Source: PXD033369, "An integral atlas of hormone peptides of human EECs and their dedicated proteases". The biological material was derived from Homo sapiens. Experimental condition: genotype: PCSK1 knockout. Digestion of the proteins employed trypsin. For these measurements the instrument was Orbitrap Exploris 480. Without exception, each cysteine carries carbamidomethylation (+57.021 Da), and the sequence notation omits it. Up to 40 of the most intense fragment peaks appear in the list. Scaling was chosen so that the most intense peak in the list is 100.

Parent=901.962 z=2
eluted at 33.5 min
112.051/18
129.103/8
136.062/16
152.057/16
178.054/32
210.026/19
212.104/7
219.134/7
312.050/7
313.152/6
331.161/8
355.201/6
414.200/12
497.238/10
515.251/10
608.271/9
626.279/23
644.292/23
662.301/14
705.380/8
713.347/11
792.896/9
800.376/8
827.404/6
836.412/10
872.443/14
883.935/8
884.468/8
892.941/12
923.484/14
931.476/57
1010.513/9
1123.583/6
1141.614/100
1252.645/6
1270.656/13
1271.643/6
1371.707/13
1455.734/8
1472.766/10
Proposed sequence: ASATTTEPLPEKTQESL
Estimated probability: 0.99
Competing matches: none in contention
Mods: none
Chemical formula: C76H127N19O31
Monoisotopic mass: 1801.8945 Da
Protein match: Tumor protein D52 (TPD52, P55327)
Location: 208-224
Protein's organism: Homo sapiens
Precursor neutral mass: 1801.909 Da
Peptide ends: one end was not made by the enzyme
Assignments: 1141.614 -> y10 | 931.476 -> y8 | 644.292 -> b7-18 | 662.301 -> b7 | 872.443 -> b9 | 1371.707 -> y12 | 1270.656 -> y11 | 414.200 -> b5-18 | 713.347 -> internal-PEKTQE | 836.412 -> b16^2 | 515.251 -> b6-18 | 792.896 -> b15^2 | 331.161 -> b4 | 1455.734 -> b14 | 705.380 -> y6 | 219.134 -> y2 | 212.104 -> b3-18 | 1252.645 -> y11-18 | 355.201 -> internal-PEK | 827.404 -> b16-18^2 | 313.152 -> b4-18